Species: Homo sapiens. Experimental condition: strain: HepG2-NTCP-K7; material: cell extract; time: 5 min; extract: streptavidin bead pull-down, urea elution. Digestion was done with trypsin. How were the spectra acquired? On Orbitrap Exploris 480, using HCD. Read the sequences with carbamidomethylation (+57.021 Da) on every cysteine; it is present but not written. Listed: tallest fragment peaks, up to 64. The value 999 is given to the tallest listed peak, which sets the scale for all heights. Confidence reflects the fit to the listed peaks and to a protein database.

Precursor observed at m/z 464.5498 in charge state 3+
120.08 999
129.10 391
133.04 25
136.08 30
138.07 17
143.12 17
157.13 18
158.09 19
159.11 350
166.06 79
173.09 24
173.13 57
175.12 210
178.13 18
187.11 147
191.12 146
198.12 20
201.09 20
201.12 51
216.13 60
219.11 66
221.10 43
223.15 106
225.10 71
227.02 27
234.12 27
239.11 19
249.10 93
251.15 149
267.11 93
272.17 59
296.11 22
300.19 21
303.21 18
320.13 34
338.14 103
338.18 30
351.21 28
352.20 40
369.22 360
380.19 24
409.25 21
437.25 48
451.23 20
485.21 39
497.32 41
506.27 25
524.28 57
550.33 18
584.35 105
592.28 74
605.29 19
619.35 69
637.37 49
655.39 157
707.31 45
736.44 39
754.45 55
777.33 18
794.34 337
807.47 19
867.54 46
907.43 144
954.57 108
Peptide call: FAEHISDECKR (prob. 0.99)
Mods: only the fixed ones
Calculated mass: 1390.6299 Da
Precursor error: -1.7 ppm
Organism: Homo sapiens
Residues whose order the peaks leave open: F1-A2, E3-H4, E8-C9
Explained peaks: 120.08: imm(F), 794.34: y6, 175.12: y1, 191.12: a2, 907.43: y7, 592.28: y4, 219.11: b2, 707.31: y5, 485.21: b4, 133.04: imm(C(cam)), 380.19: internal EHI, 451.23: internal AEHI, 158.09: y1-NH3, 303.21: y2